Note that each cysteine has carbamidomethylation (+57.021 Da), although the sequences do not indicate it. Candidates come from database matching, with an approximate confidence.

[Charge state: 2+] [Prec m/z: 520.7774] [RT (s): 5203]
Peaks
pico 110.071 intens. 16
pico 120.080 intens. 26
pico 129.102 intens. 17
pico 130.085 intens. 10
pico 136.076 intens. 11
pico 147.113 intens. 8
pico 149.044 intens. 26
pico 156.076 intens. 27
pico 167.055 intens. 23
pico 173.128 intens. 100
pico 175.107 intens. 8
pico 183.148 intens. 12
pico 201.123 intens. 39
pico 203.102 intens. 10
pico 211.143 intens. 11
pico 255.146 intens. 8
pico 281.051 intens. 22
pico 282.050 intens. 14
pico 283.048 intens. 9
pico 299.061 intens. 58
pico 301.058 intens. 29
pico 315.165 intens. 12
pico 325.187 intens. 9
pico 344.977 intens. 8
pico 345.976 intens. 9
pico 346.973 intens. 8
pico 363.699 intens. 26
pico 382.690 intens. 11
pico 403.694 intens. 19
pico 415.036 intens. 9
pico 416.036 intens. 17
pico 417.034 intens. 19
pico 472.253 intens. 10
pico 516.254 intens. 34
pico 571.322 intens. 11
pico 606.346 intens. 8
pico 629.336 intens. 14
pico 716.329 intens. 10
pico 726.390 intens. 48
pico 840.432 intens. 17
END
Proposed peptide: SINPLGGFVH
Estimated confidence: confident
Error: -4.6 ppm
Bond coverage: 6 of 9
Protein: Large ribosomal subunit protein uL3 (Rpl3, A0A8C2MUL9)
Measured neutral mass: 1039.540 Da
Assignments:
y1	156.076
y2	255.146
y5	516.254
y6	629.336
y7	726.390
y7++	363.699
y8	840.432
b2	201.123
b3	315.165
a2	173.128
PL-CO internal	183.148
PL internal	211.143
INP internal	325.187
PLGGF internal	472.253
PLGGFV internal	571.322
immonium H	110.071
immonium F	120.080

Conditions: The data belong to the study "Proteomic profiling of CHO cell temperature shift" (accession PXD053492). Sample: Cricetulus griseus. Conditions of this sample: strain: CHO-K1 (monoclonal antibody producing); material: cells; medium: SFM-II; treatment: temperature shift to 31 °C. Enzymatic digestion was performed using trypsin. The mass spectrometer used was Orbitrap Eclipse, with HCD as the fragmentation method.